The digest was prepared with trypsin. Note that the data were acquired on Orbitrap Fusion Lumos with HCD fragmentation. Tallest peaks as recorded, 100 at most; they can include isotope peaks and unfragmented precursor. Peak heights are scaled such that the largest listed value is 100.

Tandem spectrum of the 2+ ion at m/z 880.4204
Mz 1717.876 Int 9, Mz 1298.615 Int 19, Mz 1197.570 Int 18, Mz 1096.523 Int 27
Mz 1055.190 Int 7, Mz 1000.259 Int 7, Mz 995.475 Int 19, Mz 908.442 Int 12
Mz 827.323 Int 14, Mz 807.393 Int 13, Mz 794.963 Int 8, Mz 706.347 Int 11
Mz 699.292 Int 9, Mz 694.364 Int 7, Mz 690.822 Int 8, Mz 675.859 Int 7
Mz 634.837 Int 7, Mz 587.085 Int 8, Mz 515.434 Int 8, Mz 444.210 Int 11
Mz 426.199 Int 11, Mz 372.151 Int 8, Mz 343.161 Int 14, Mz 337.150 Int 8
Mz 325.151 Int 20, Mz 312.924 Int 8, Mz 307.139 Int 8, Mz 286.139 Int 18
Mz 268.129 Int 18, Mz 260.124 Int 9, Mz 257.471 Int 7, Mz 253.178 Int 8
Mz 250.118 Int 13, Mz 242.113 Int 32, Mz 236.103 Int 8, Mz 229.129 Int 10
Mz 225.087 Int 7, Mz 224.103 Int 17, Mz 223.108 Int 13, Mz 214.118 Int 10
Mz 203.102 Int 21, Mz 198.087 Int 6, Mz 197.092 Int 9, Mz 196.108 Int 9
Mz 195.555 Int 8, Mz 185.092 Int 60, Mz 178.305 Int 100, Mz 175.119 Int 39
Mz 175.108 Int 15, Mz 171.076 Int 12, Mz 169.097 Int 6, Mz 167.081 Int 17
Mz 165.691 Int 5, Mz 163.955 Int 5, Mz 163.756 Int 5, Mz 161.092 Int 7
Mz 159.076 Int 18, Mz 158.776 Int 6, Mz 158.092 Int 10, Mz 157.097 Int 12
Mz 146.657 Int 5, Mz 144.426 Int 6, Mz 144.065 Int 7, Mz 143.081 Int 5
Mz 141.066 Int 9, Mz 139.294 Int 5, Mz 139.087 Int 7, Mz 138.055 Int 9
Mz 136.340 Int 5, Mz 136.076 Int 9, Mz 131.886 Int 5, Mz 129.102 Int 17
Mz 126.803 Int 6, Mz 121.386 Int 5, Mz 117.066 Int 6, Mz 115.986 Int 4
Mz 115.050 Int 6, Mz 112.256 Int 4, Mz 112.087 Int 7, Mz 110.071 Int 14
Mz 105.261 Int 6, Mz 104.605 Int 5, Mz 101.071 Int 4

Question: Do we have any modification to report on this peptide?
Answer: No modifications to list.

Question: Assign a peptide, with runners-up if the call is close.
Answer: GTTTTTTTSTTSSGSAAAR
Posterior probability: 0.99

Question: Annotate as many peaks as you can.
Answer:
112.087,immonium R-NH3
141.066,b2-H2O
158.092,y1-NH3
159.076,b2
175.119,y1
214.118,internal AAA
229.129,y2-NH3
242.113,b3-H2O
260.124,b3
343.161,b4-H2O
444.210,b5-H2O
706.347,y8
807.393,y9
908.442,y10
995.475,y11
1096.523,y12
1197.570,y13
1298.615,y14

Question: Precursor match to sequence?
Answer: By calculation the m/z is 880.4189, which means an error of +1.8 ppm.